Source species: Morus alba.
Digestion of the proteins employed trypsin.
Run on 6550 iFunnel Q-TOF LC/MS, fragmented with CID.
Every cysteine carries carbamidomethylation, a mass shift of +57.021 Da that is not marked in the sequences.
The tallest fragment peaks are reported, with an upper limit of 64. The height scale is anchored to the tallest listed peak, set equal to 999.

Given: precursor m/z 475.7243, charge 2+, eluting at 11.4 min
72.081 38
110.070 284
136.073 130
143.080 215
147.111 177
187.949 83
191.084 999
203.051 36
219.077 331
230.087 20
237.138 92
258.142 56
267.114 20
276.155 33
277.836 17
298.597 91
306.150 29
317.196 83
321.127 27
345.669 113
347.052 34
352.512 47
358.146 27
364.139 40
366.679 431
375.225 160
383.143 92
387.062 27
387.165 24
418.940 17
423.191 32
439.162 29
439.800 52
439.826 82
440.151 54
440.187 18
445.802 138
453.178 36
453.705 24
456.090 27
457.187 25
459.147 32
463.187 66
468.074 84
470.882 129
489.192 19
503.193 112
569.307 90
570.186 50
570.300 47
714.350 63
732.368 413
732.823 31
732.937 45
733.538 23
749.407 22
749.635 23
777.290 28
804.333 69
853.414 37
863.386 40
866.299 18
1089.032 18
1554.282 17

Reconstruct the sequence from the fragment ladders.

With m/z 475.7243 and charge 2+, the precursor has a neutral mass of 949.434 Da.

Take water plus a proton (19.018) as the start and read the y series from the C-terminus:
y1 147.111: +128.093 = K
y2 276.155: +129.044 = E
y3 375.225: +99.070 = V
y5 569.307: +194.082 = perhaps G + H (order unknown)
y6 732.368: +163.061 = Y
Step from the final y ion to the whole peptide (MH+): 218.07 = perhaps A + M(+15.99), or M + S (order unknown)

b ladder from the N-terminus, baseline proton = 1.007:
b2 219.077: +218.070 = perhaps A + M(+15.99), or M + S (order unknown)
b4 439.162: +220.085 = perhaps G + Y (order unknown)
b ion 804.333: +365.171 = a gap of unknown composition
Gap from the last b ion to MH+ - H2O: 128.10 = K

b 439.162 plus y 569.307 differs from the neutral mass plus two protons by 57.02 = G
b 439.162 plus y 375.225 differs from the neutral mass plus two protons by 137.06 = H

Reading, N- to C-terminus: <gap 218.070>YGHVEK (unresolved stretches are given as masses).

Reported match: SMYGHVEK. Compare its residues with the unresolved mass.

218.070 Da is SM, whose residues add up to 218.073.
Whole peptide: calculated 949.433 Da, measured 949.434.

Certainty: 0.99
What each peak is: 147.111 (y1), 276.155 (y2), 375.225 (y3), 569.307 (y5), 732.368 (y6), 219.077 (b2), 439.162 (b4), 804.333 (b7), 258.142 (y2-18), 714.350 (y6-18), 364.139 (b3-18), 191.084 (a2), 489.192 (MYGH internal), 72.081 (immonium V), 110.070 (immonium H), 136.073 (immonium Y)